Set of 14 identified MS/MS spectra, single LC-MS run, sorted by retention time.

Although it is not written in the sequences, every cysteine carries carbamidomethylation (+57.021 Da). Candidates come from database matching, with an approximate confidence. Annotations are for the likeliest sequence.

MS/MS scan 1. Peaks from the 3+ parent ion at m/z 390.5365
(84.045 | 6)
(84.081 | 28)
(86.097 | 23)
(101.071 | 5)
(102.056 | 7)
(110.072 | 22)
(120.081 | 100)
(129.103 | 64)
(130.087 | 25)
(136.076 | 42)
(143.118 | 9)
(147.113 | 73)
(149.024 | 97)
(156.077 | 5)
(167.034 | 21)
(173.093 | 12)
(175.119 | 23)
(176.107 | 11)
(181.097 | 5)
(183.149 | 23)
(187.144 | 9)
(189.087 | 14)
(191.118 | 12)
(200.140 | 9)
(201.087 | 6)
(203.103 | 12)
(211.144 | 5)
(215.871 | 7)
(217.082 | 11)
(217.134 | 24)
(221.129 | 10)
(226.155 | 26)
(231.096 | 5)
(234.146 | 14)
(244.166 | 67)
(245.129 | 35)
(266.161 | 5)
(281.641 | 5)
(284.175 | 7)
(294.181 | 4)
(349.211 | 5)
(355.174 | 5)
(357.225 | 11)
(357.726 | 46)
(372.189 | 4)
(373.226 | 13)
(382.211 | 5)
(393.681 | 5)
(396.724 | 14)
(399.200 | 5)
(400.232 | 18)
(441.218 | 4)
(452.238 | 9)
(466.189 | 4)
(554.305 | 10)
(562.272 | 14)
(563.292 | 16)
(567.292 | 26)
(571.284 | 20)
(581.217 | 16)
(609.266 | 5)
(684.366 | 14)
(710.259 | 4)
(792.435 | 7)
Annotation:
147.113 → y1
399.200 → y3
567.292 → y5
792.435 → y7
396.724 → y7++
129.103 → y1-H2O
130.087 → y1-NH3
452.238 → y8-H2O++
221.129 → a2
84.045 → imm(E-H2O)
84.081 → imm(K-NH3)
102.056 → imm(E)
110.072 → imm(H)
120.081 → imm(F)
Candidates:
* FTEPKPAHDK, fairly confident
Modified residues: none
From protein: UBC core domain-containing protein (Esi_0028_0157, D8LK51)
Residues: 176-185
Taxon: Ectocarpus siliculosus

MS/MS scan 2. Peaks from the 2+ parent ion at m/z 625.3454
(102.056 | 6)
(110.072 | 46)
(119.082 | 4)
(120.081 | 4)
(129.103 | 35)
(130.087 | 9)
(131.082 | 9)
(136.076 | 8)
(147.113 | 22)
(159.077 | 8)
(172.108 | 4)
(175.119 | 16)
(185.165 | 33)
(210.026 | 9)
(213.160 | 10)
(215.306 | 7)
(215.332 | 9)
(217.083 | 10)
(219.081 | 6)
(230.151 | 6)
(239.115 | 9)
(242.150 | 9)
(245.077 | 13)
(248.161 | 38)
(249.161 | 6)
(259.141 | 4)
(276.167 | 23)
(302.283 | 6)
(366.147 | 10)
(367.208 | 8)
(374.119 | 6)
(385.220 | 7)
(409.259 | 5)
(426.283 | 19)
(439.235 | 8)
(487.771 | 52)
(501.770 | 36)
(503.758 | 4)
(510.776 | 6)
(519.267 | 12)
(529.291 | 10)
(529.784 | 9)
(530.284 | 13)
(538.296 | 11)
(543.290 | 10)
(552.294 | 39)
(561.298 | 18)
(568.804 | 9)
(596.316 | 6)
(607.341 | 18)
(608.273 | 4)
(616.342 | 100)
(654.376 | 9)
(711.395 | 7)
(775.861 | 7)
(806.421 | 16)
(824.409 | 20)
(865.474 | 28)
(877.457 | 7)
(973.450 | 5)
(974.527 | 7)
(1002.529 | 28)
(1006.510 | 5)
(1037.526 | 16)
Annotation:
147.113 → y1
248.161 → y2
385.220 → y3
596.316 → y6
824.409 → y8
1037.526 → y10
519.267 → y10++
568.804 → y11++
213.160 → b2
426.283 → b4
654.376 → b6
711.395 → b7
865.474 → b9
1002.529 → b10
501.770 → b10++
552.294 → b11++
129.103 → y1-H2O
130.087 → y1-NH3
230.151 → y2-H2O
367.208 → y3-H2O
409.259 → b4-NH3
543.290 → b11-H2O++
185.165 → a2
616.342 → prec-H2O++
239.115 → internal HT
110.072 → imm(H)
Candidates:
* LVGRPMGPGHTK, confident
Modified residues: none
From protein: Chloroplast 50S ribosomal protein L15 (PRP, D7FKW4)
Residues: 128-139
Taxon: Ectocarpus siliculosus

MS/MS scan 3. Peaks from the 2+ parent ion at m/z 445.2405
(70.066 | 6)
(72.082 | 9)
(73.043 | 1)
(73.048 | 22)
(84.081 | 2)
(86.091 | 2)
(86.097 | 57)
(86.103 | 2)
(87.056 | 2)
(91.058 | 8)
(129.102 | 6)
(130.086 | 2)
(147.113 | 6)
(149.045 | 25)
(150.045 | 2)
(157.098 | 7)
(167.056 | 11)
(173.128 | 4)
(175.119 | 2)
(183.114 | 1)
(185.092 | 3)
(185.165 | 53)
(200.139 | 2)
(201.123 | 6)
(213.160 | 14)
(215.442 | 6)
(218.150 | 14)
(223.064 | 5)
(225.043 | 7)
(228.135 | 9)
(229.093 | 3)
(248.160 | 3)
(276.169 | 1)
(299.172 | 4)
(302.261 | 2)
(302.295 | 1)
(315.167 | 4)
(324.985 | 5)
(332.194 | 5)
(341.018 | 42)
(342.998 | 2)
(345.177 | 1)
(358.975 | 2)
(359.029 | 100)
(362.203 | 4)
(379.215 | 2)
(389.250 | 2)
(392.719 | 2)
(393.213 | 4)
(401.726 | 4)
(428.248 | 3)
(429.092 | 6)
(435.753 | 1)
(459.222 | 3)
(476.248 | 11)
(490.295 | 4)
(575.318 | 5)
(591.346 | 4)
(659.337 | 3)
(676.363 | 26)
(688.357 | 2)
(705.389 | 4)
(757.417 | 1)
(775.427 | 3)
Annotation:
175.119 → y1
276.169 → y2
389.250 → y3
490.295 → y4
591.346 → y5
705.389 → y6
401.726 → y7++
185.092 → b2
688.357 → y6-NH3
392.719 → y7-H2O++
393.213 → y7-NH3++
157.098 → a2
70.066 → imm(P)
86.097 → imm(L/I)
87.056 → imm(N)
Candidates:
* SPNTTLTR, confident
Modified residues: none
From protein: Eukaryotic initiation factor 2 beta subunit (EIF2beta, D7G233)
Residues: 182-189
Taxon: Ectocarpus siliculosus
Probably co-isolated: IVTVNNTK (2+), giving y1 147.113, b2 213.160, y2 248.160, y3 362.203, y4 476.248, y5 575.318, y6 676.363, y7 775.427

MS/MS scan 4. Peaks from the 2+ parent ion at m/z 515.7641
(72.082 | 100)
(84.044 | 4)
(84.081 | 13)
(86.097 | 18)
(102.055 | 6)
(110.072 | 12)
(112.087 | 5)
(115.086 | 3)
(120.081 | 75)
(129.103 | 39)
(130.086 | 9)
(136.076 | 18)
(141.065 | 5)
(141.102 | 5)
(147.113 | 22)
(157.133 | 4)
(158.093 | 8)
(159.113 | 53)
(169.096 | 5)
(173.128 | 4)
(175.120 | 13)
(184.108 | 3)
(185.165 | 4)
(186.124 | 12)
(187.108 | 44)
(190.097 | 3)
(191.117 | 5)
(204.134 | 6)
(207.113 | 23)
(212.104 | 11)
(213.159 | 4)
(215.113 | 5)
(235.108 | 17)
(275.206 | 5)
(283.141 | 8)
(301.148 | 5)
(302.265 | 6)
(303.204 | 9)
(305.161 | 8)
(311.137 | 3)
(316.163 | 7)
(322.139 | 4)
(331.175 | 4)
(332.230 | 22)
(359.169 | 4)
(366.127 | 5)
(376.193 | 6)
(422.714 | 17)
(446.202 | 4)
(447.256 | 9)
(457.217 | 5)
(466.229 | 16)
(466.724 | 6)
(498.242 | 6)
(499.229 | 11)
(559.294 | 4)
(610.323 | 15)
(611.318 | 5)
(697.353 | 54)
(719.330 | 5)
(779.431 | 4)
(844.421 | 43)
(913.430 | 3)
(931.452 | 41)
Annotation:
147.113 → y1
275.206 → y2
332.230 → y3
447.256 → y4
610.323 → y5
697.353 → y6
844.421 → y7
422.714 → y7++
931.452 → y8
466.229 → y8++
187.108 → b2
129.103 → y1-H2O
130.086 → y1-NH3
169.096 → b2-H2O
316.163 → b3-H2O
159.113 → a2
186.124 → internal GK
207.113 → internal SF-CO
235.108 → internal SF
301.148 → internal DGK
322.139 → internal SFS
72.082 → imm(V)
84.081 → imm(K-NH3)
120.081 → imm(F)
136.076 → imm(Y)
Candidates:
* VSFSYDGKK, confident
Modified residues: none
From protein: FtsH protease (FTSH, D8LBE1)
Residues: 146-154
Taxon: Ectocarpus siliculosus

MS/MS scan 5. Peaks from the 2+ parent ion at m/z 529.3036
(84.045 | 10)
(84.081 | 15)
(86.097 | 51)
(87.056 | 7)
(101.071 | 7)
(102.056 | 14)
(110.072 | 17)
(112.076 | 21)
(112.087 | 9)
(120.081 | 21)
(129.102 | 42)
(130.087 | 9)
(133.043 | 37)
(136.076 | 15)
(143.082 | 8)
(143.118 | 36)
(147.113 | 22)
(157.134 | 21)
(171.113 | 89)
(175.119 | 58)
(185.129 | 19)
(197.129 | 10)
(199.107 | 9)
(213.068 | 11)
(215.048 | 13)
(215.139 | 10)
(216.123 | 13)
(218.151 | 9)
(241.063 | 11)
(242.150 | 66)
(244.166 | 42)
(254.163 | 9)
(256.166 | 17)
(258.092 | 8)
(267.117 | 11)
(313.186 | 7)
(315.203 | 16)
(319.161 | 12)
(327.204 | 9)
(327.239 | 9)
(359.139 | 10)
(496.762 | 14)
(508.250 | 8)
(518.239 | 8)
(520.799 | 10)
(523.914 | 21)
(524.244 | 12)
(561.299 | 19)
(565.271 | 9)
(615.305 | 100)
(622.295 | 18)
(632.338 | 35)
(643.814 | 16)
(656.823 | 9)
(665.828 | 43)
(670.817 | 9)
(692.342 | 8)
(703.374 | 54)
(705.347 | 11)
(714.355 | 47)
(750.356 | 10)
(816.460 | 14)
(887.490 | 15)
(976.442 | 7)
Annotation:
147.113 → y1
218.151 → y2
561.299 → y6
632.338 → y7
703.374 → y8
816.460 → y9
887.490 → y10
171.113 → b2
242.150 → b3
129.102 → y1-H2O
130.087 → y1-NH3
615.305 → y7-NH3
143.118 → a2
256.166 → internal AAL
327.204 → internal AALA
84.081 → imm(K-NH3)
86.097 → imm(L/I)
87.056 → imm(N)
Candidates:
* VAALAASANAAK, confident
Modified residues: none
From protein: Uncharacterized protein (Esi_0224_0050, D8LIS6)
Residues: 408-419
Taxon: Ectocarpus siliculosus

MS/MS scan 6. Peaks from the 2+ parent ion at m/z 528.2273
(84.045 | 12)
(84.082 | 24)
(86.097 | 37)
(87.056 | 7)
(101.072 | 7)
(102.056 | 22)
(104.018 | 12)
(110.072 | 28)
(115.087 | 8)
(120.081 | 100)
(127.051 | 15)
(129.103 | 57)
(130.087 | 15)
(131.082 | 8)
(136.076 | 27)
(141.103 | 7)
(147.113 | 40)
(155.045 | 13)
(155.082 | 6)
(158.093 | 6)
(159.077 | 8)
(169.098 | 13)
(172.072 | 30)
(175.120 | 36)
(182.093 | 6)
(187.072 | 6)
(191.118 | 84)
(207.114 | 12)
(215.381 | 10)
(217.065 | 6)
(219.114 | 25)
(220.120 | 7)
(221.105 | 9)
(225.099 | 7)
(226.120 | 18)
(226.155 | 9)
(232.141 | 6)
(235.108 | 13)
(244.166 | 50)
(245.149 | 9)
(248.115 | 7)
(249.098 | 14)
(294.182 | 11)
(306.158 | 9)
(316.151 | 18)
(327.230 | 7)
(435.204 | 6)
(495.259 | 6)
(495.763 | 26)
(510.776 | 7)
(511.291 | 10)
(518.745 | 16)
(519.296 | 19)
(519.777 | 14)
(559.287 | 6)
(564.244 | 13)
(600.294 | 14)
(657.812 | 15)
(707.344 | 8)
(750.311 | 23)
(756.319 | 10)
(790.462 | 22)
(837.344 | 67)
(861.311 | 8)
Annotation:
175.120 → y1
306.158 → y2
435.204 → y3
564.244 → y4
750.311 → y6
837.344 → y7
219.114 → b2
158.093 → y1-NH3
191.118 → a2
84.045 → imm(E-H2O)
102.056 → imm(E)
120.081 → imm(F)
Candidates:
* AFSGEEEMR, confident
Modified residues: none
From protein: Methyltransferase type 11 domain-containing protein (Esi_0117_0075, D7FI59)
Residues: 445-453
Taxon: Ectocarpus siliculosus

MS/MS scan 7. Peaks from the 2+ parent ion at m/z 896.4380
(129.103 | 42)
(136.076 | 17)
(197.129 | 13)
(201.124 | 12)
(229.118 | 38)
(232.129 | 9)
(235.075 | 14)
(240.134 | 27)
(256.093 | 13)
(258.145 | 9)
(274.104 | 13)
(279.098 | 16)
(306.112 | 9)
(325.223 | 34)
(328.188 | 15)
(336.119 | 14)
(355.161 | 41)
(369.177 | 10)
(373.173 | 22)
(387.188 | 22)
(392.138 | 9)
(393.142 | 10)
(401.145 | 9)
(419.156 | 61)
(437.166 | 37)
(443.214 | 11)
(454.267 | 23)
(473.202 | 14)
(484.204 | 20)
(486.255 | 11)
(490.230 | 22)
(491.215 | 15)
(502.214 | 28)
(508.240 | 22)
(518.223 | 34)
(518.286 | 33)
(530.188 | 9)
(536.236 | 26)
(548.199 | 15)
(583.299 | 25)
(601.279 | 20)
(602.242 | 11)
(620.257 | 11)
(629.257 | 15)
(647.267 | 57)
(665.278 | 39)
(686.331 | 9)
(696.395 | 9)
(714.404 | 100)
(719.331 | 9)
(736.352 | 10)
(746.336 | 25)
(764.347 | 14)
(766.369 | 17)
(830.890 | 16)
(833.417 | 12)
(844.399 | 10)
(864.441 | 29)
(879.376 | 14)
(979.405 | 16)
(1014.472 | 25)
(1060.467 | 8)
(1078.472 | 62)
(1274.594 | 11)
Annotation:
518.286 → y4
714.404 → y6
235.075 → b2
306.112 → b3
393.142 → b4
979.405 → b9
1078.472 → b10
1274.594 → b12
766.369 → b14++
830.890 → b15++
696.395 → y6-H2O
1014.472 → b10-CH4SO
1060.467 → b10-H2O
864.441 → prec-CH4SO++
325.223 → internal PVK
369.177 → internal KEE-H2O
387.188 → internal KEE
454.267 → internal PVKE
486.255 → internal VKEE
Candidates:
* SM(ox)ASKEEEAVPVKEEL, confident
Modified residues: oxidation on M2
From protein: protein disulfide-isomerase (Pdi5, D8LG24)
Residues: 279-294
Taxon: Ectocarpus siliculosus

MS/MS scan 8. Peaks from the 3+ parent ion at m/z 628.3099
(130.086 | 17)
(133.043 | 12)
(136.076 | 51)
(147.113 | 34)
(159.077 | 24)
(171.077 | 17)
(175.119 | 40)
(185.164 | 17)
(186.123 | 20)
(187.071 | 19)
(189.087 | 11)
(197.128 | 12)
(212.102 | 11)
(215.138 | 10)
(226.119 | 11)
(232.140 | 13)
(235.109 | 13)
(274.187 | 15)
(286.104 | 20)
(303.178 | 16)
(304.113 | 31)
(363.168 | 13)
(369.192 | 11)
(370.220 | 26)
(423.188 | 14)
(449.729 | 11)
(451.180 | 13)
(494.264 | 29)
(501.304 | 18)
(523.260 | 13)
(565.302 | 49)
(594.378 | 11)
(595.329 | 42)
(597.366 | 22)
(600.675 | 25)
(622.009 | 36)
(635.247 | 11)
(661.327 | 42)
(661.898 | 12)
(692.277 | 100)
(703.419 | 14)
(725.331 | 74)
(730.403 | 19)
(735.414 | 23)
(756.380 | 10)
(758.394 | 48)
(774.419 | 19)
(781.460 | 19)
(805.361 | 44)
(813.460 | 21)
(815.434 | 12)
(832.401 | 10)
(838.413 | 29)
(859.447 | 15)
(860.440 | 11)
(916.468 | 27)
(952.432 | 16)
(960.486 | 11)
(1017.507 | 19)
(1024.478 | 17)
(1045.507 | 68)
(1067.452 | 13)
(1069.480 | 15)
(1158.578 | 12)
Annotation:
147.113 → y1
494.264 → y4
565.302 → y5
725.331 → y6
363.168 → y6++
838.413 → y7
1024.478 → y9
370.220 → b3
595.329 → b6
758.394 → b7
859.447 → b8
916.468 → b9
1045.507 → b10
523.260 → b10++
1158.578 → b11
130.086 → y1-NH3
501.304 → y5-CH4SO
774.419 → y7-CH4SO
960.486 → y9-CH4SO
449.729 → b9-H2O++
186.123 → a2
730.403 → a7
1017.507 → a10
159.077 → internal TG
187.071 → internal GE
226.119 → internal PGA
235.109 → internal AY
451.180 → internal YTGE
133.043 → imm(C(cam))
136.076 → imm(Y)
Candidates:
* NVRPGAYTGELCASM(ox)IK, confident
Modified residues: oxidation on M15
From protein: Triosephosphate isomerase (TPI, D7G091)
Residues: 69-85
Taxon: Ectocarpus siliculosus

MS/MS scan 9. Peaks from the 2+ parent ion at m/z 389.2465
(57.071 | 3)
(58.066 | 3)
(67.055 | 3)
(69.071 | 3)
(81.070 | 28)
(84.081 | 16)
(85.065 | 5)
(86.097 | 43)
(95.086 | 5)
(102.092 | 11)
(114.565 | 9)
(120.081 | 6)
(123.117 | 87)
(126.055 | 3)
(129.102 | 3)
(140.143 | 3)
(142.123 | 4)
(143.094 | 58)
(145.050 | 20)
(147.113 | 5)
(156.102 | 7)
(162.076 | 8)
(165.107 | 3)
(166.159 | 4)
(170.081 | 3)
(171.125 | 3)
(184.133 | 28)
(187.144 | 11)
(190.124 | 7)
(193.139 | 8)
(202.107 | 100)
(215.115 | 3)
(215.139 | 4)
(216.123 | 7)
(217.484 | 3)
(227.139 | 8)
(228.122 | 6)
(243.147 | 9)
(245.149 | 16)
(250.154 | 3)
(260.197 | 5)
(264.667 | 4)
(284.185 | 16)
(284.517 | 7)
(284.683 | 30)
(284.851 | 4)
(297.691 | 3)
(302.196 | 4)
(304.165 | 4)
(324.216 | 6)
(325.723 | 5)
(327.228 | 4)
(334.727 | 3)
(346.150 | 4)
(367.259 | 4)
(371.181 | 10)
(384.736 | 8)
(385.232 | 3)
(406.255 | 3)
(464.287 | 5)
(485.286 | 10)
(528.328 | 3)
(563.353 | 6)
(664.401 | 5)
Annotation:
147.113 → y1
260.197 → y2
464.287 → y4
563.353 → y5
664.401 → y6
215.139 → b2
129.102 → y1-H2O
187.144 → a2
84.081 → imm(K-NH3)
86.097 → imm(L/I)
120.081 → imm(F)
Candidates:
* ITVGFLK, fairly confident
Modified residues: none
From protein: 5'-nucleotidase (Esi_0167_0081, D8LGH6)
Residues: 400-406
Taxon: Ectocarpus siliculosus

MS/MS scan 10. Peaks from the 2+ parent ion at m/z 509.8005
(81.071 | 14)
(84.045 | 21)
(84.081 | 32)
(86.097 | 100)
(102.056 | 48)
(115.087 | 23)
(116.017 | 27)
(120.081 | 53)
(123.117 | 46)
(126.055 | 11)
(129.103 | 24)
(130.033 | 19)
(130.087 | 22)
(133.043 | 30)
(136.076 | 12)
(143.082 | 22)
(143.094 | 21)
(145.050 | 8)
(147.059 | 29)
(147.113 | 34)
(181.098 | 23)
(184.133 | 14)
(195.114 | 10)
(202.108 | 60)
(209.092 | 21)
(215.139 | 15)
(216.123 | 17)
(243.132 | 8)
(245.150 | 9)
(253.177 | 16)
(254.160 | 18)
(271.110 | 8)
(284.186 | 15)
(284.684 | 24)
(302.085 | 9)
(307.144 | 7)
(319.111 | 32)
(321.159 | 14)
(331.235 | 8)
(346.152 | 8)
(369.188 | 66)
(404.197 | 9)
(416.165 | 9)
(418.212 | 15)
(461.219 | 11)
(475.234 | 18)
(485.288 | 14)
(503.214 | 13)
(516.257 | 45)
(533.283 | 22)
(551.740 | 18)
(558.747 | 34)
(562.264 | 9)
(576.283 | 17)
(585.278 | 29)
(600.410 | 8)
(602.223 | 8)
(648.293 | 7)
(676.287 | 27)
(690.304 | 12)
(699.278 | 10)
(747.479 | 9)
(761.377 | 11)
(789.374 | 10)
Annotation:
147.113 → y1
331.235 → y3
600.410 → y6
747.479 → y7
143.082 → b2
129.103 → y1-H2O
130.087 → y1-NH3
115.087 → a2
84.045 → imm(E-H2O)
84.081 → imm(K-NH3)
86.097 → imm(L/I)
102.056 → imm(E)
120.081 → imm(F)
Candidates:
* AAEFAVVAIK, confident
Modified residues: none
From protein: Eukaryotic initiation factor 4G (EIF4G, D8LKQ5)
Residues: 897-906
Taxon: Ectocarpus siliculosus

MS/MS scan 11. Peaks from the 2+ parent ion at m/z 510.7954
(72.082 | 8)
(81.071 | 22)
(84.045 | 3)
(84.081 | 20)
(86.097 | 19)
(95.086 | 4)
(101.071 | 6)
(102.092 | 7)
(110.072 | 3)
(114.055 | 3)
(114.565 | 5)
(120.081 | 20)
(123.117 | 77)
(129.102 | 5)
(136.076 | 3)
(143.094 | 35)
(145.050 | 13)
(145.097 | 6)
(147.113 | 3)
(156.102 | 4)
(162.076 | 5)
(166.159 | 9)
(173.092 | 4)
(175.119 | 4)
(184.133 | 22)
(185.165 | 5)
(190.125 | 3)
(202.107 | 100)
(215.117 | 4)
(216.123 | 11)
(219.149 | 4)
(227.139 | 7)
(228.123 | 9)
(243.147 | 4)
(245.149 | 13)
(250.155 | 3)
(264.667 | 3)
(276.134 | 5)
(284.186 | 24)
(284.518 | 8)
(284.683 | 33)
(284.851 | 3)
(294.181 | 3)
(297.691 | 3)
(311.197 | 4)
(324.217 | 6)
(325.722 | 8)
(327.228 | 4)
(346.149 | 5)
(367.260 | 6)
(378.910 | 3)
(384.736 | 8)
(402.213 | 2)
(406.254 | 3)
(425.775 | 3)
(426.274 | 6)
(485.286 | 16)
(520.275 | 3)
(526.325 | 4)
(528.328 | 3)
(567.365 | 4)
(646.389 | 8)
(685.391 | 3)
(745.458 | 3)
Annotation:
175.119 → y1
646.389 → y6
745.458 → y7
276.134 → b3
101.071 → a2
72.082 → imm(V)
86.097 → imm(L/I)
120.081 → imm(F)
Candidates:
* GAFVSAILSR, fairly confident
Modified residues: none
From protein: Trehalose 6-phosphate synthase, family GT20 / Trehalose 6-phosphate phosphatase (TPS, D7FL73)
Residues: 828-837
Taxon: Ectocarpus siliculosus

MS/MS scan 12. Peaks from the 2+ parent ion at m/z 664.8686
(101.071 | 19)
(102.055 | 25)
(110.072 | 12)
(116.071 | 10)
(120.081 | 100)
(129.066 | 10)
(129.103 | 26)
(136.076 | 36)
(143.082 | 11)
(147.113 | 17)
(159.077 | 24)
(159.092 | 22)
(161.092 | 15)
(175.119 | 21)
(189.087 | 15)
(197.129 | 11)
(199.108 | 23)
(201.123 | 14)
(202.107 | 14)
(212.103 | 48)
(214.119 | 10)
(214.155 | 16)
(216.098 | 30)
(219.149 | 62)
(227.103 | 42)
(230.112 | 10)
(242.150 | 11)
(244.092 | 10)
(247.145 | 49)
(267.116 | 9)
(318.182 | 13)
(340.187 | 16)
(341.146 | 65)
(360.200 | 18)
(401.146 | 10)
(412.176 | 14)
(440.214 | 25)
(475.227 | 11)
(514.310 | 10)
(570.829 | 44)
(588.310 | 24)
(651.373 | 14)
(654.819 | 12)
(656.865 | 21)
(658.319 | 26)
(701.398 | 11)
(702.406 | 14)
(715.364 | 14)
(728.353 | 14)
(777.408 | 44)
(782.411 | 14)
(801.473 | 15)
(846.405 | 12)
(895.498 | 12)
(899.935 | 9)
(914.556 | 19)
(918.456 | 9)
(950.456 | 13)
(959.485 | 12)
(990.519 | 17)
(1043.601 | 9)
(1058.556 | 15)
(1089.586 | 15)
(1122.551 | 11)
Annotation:
147.113 → y1
702.406 → y6
801.473 → y7
914.556 → y8
1043.601 → y9
570.829 → y10++
189.087 → b2
129.103 → y1-H2O
161.092 → a2
102.055 → imm(E)
Candidates:
* STPELVDVLVEK, fairly confident
Modified residues: none
From protein: fumarate reductase (NADH) (FRD, D7FSV9)
Residues: 99-110
Taxon: Ectocarpus siliculosus
Probably co-isolated: VFAPNEVTGASQFWYLMHQM(ox)RK (4+), giving b2 247.145, b3 318.182, b6 658.319, y5 715.364, y6 846.405, y8 1122.551

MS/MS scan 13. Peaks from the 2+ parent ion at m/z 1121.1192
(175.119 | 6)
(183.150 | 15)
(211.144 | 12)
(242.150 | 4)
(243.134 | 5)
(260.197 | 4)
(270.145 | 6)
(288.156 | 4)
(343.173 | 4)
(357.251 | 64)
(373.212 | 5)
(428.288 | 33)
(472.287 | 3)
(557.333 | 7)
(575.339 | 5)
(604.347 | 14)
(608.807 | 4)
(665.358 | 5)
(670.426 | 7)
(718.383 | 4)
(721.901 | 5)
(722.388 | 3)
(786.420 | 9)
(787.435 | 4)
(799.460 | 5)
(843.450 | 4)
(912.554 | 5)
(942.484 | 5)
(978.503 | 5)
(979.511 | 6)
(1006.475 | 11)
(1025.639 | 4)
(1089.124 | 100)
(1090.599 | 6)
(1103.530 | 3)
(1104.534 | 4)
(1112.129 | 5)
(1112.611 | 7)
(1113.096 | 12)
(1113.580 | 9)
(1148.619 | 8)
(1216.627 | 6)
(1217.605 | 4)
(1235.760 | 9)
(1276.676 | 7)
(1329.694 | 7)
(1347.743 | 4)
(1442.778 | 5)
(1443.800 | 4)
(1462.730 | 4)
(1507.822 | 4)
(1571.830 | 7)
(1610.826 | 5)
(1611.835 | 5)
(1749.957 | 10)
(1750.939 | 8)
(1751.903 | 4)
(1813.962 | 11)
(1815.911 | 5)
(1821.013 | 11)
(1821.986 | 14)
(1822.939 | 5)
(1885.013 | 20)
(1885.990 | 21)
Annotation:
260.197 → y2
357.251 → y3
428.288 → y4
557.333 → y5
670.426 → y6
799.460 → y7
912.554 → y8
1025.639 → y9
1235.760 → y11
343.173 → b3
1006.475 → b8
1103.530 → b9
1216.627 → b10
608.807 → b10++
1329.694 → b11
665.358 → b11++
1442.778 → b12
721.901 → b12++
1571.830 → b13
786.420 → b13++
1813.962 → b15
1885.013 → b16
942.484 → b8-CH4SO
1749.957 → b15-CH4SO
1089.124 → prec-CH4SO++
1112.129 → prec-H2O++
1112.611 → prec-NH3++
183.150 → internal PI-CO
211.144 → internal PI
243.134 → internal LE
1104.534 → b9 isotope
Candidates:
* ARDIFM(ox)QQPILLELEAPIK, confident
Modified residues: oxidation on M6
From protein: Serine/threonine-protein phosphatase (Esi_0058_0061, D7G4T1)
Residues: 44-62
Taxon: Ectocarpus siliculosus

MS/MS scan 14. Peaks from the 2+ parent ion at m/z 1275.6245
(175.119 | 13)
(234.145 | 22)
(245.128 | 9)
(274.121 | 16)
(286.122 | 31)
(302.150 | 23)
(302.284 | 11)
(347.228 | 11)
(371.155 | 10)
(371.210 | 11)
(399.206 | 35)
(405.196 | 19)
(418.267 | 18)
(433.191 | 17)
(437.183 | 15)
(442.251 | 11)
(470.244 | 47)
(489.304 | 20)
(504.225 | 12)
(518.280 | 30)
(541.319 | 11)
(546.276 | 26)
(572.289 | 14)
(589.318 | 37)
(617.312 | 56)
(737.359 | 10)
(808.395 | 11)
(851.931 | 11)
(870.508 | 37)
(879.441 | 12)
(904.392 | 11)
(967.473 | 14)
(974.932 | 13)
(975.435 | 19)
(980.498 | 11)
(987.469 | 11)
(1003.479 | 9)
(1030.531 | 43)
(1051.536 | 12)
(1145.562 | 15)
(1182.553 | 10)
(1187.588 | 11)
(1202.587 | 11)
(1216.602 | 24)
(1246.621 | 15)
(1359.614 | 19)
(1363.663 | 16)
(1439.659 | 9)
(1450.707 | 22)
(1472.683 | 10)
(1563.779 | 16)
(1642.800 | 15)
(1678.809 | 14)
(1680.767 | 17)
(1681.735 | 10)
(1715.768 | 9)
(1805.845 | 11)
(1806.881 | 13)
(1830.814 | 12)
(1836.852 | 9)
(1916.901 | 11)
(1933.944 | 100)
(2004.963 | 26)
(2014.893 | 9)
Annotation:
234.145 → y2
347.228 → y3
418.267 → y4
489.304 → y5
870.508 → y9
1030.531 → y10
1145.562 → y11
1216.602 → y12
1363.663 → y13
1450.707 → y14
1563.779 → y15
1678.809 → y16
1836.852 → y18
1933.944 → y19
967.473 → y19++
2004.963 → y20
245.128 → b2
302.150 → b3
433.191 → b4
546.276 → b5
617.312 → b6
987.469 → b10
1187.588 → b12
1680.767 → b16
1916.901 → y19-NH3
405.196 → a4
518.280 → a5
589.318 → a6
286.122 → internal PGM
371.155 → internal PSAD
399.206 → internal PGML
470.244 → internal PGMLA
Candidates:
* FPGMLAPSADLSFADCPNGLAAISK, confident
Modified residues: only the fixed ones
From protein: Light harvesting complex protein (LHCP24, D7FIR0)
Residues: 103-127
Taxon: Ectocarpus siliculosus

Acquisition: Origin (species): Ectocarpus siliculosus. Sample conditions: strain: Ec32; material: histones from isolated nuclei; extract: acid-extracted histones, SDS-PAGE gel band, protease digest. The proteins had been digested by trypsin. Acquired on Q Exactive HF-X with HCD.